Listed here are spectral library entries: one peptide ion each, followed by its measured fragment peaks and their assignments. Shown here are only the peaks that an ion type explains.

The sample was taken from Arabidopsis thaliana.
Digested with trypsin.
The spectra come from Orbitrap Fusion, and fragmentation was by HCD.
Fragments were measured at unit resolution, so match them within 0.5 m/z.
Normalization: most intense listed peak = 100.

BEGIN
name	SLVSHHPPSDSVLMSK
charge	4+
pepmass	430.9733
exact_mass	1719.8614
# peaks
147.09 Th, 26 y1
173.04 Th, 100 a2
201.10 Th, 43 b2
216.13 Th, 18 y2-H2O
217.14 Th, 19 y2-NH3
234.07 Th, 80 y2
300.08 Th, 10 b3
365.09 Th, 61 y3
366.12 Th, 7 y3 M+1
461.22 Th, 11 y4-NH3
478.24 Th, 43 y4
479.24 Th, 10 y4 M+1
506.20 Th, 8 b5-H2O
524.21 Th, 9 b5
529.20 Th, 25 b10²⁺
564.24 Th, 15 b11-H2O²⁺ or b11-NH3²⁺
572.72 Th, 5 b11²⁺
599.39 Th, 3 y11²⁺
633.29 Th, 15 a6
661.35 Th, 25 b6
662.37 Th, 5 b6 M+1
1126.50 Th, 6 b11-H2O
END
Reliability: confident